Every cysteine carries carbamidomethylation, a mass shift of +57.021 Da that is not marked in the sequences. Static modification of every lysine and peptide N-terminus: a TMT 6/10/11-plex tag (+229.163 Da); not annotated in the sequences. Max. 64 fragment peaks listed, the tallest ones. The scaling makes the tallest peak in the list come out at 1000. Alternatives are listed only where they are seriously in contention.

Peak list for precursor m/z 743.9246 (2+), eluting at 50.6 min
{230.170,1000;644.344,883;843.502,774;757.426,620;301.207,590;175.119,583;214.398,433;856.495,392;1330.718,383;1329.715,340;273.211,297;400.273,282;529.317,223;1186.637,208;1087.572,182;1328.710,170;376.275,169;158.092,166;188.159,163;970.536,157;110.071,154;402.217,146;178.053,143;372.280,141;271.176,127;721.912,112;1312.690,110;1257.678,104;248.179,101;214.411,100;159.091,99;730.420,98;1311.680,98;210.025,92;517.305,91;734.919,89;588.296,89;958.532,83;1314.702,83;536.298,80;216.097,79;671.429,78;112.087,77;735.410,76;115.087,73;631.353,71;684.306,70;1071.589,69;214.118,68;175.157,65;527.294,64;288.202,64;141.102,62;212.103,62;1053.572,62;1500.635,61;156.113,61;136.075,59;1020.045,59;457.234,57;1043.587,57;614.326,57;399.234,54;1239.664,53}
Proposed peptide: AVEDLVNTQIR (99%)
Modifications: only the fixed ones; Bonds covered: 10 of 10; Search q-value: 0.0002
Marked peaks:
{230.170,1000 whole tag;644.344,883 b4;843.502,774 y7;757.426,620 b5;301.207,590 b1;175.119,583 y1;214.398,433 unassigned;856.495,392 b6;1330.718,383 unassigned;1329.715,340 unassigned;273.211,297 a1;400.273,282 b2;529.317,223 b3;1186.637,208 y10;1087.572,182 y9;1328.710,170 unassigned;376.275,169 unassigned;158.092,166 y1-NH3;188.159,163 unassigned;970.536,157 b7;110.071,154 unassigned;402.217,146 unassigned;178.053,143 unassigned;372.280,141 a2;271.176,127 y2-NH3;721.912,112 unassigned;1312.690,110 unassigned;1257.678,104 unassigned;248.179,101 unassigned;214.411,100 unassigned;159.091,99 unassigned;730.420,98 y6;1311.680,98 unassigned;210.025,92 unassigned;517.305,91 y4;734.919,89 p-H2O++;588.296,89 unassigned;958.532,83 y8;1314.702,83 unassigned;536.298,80 unassigned;216.097,79 internal-NT;671.429,78 unassigned;112.087,77 immonium R-NH3;735.410,76 p-NH3++;115.087,73 unassigned;631.353,71 y5;684.306,70 unassigned;1071.589,69 b8;214.118,68 internal-VN;175.157,65 unassigned;527.294,64 unassigned;288.202,64 y2;141.102,62 unassigned;212.103,62 unassigned;1053.572,62 b8-H2O;1500.635,61 unassigned;156.113,61 unassigned;136.075,59 unassigned;1020.045,59 unassigned;457.234,57 unassigned;1043.587,57 a8;614.326,57 y5-NH3;399.234,54 y3-NH3;1239.664,53 unassigned}

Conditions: The enzyme used for digestion was trypsin.